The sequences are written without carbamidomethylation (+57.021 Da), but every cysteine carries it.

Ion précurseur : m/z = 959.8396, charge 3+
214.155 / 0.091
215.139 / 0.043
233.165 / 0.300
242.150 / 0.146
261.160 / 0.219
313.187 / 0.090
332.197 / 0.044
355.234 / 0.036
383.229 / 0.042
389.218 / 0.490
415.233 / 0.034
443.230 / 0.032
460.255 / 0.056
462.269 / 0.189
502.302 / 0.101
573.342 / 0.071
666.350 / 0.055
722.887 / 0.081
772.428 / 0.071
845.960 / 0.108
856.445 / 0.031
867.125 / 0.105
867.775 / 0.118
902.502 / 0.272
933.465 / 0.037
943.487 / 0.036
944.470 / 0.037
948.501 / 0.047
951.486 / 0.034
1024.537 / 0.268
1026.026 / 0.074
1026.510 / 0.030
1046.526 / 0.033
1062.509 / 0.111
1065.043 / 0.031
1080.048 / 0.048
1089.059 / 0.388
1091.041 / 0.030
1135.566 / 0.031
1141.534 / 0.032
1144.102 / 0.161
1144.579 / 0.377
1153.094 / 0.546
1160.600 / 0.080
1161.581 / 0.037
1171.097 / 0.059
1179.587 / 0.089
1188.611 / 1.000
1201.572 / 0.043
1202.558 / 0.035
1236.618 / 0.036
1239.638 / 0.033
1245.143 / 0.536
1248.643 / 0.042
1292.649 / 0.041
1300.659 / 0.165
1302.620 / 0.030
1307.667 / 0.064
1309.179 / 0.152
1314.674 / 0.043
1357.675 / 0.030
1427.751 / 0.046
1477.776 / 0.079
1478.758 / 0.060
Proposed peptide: FLQLAQEEDLFVLLRPGPYICAER - 99%
Modified residues: only the fixed ones
Calculated monoisotopic mass: 2876.4895 Da
Explained intensity: 75%
Neutral mass: 2876.497 Da
Assigned peaks:
214.16 → int(LQ-CO)
233.17 → a2
242.15 → int(LQ)
261.16 → b2
313.19 → int(QLA)
355.23 → int(LQL)
389.22 → b3
502.30 → b4
573.34 → b5
666.35 → y11++
722.89 → y12++
772.43 → y13++
845.96 → y14++
902.50 → y15++
1024.54 → y17++
1062.51 → y9
1080.05 → y18-H2O++
1089.06 → y18++
1144.58 → y19-NH3++
1153.09 → y19++
1179.59 → y20-H2O++
1188.61 → y20++
1201.57 → y10-NH3
1245.14 → y21++
1300.66 → y22-NH3++
1309.18 → y22++
1314.67 → y11-NH3
1427.75 → y12-NH3

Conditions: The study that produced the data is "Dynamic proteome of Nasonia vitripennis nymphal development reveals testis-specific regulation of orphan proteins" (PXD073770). Organism: Nasonia vitripennis. Proteins were cut into peptides with trypsin. Spectra were acquired on Q Exactive HF.